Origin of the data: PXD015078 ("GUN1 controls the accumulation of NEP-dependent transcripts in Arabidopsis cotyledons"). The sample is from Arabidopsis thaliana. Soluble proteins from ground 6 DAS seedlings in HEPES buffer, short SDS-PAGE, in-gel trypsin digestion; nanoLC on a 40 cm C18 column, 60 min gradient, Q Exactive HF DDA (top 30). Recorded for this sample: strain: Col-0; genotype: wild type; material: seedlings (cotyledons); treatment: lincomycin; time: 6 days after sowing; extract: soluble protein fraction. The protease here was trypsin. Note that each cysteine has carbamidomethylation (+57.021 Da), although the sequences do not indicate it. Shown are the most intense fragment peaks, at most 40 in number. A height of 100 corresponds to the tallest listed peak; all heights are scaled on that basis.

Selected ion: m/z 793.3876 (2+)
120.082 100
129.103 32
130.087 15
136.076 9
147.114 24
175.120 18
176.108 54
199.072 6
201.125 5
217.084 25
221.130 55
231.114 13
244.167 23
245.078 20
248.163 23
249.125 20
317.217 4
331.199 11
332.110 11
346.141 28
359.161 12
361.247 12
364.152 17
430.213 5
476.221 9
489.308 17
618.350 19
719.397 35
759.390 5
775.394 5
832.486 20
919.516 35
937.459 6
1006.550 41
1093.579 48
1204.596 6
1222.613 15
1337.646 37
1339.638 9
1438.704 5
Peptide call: FTDESSSLTEQITK - 99%
Monoisotopic mass: 1584.7519 Da | Precursor mass error: +5.5 ppm | Intensity explained: 81% | Bond coverage: 13 of 13 | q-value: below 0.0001 | Observed mass: 1584.761 Da
Fragment ions: 147.114 (y1); 248.163 (y2); 361.247 (y3); 489.308 (y4); 618.350 (y5); 719.397 (y6); 832.486 (y7); 919.516 (y8); 1006.550 (y9); 1093.579 (y10); 1222.613 (y11); 1337.646 (y12); 1438.704 (y13); 249.125 (b2); 364.152 (b3); 129.103 (y1-H2O); 130.087 (y1-NH3); 231.114 (b2-H2O); 346.141 (b3-H2O); 221.130 (a2); 199.072 (int TD-H2O); 201.125 (int SL); 217.084 (int TD); 245.078 (int DE); 332.110 (int DES); 359.161 (int TEQ); 120.082 (imm F)